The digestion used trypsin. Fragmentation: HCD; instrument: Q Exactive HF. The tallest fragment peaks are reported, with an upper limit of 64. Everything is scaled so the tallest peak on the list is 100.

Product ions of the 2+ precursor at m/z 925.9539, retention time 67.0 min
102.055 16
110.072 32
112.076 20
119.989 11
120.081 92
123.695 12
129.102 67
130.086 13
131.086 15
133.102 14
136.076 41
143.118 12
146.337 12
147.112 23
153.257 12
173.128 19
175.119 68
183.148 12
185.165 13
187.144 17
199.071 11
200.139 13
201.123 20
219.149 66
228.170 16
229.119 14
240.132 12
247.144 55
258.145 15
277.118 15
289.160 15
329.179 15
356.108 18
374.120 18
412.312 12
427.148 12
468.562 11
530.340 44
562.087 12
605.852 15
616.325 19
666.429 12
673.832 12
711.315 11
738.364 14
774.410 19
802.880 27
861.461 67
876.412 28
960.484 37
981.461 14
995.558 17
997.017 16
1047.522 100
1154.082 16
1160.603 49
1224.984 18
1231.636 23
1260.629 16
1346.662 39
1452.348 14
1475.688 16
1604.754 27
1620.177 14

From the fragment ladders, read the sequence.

Precursor m/z = 925.9539, charge = 2+, neutral mass = 1849.893 Da.

Stepping through the y ions from the C-terminus, beginning from water plus a proton (19.018):
y1 175.119: +156.101 = R
y2 289.160: +114.041 = N
y4 530.340: +241.180 = a gap (could be K + L/I, in either order)
y6 774.410: +244.070 = a gap (could be D + E, or M(+15.99) + P, in either order)
y7 960.484: +186.074 = W
y8 1047.522: +87.038 = S
y9 1160.603: +113.081 = L/I
y10 1231.636: +71.033 = A
y11 1346.662: +115.026 = D
y13 1604.754: +258.092 = tentatively E + E
Taking the last y ion from MH+ leaves 246.15 = a gap (could be F + V, in either order)

From these steps alone: [246.15][258.092]DALSW[244.070][241.180]NR. Mass does not tell L from I, so L stands for either.

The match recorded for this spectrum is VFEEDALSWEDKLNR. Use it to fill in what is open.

VF weighs 246.137, for the gap of 246.15.
EE weighs 258.085, for the gap of 258.092.
ED weighs 244.070, for the gap of 244.070.
KL weighs 241.179, for the gap of 241.180.
Total: 1849.885 Da calculated, 1849.893 Da from the precursor.

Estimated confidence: near certain
Identified fragments:
| m/z | ion |
|---|---|
| 102.055 | E immonium |
| 120.081 | F immonium |
| 173.128 | internal LS-CO |
| 175.119 | y1 |
| 201.123 | internal LS |
| 219.149 | a2 |
| 247.144 | b2 |
| 277.118 | internal FE |
| 289.160 | y2 |
| 356.108 | internal EED-H2O |
| 374.120 | internal EED |
| 530.340 | y4 |
| 616.325 | y10^2 |
| 673.832 | y11^2 |
| 738.364 | y12^2 |
| 774.410 | y6 |
| 802.880 | y13^2 |
| 876.412 | y14^2 |
| 960.484 | y7 |
| 1047.522 | y8 |
| 1160.603 | y9 |
| 1231.636 | y10 |
| 1346.662 | y11 |
| 1604.754 | y13 |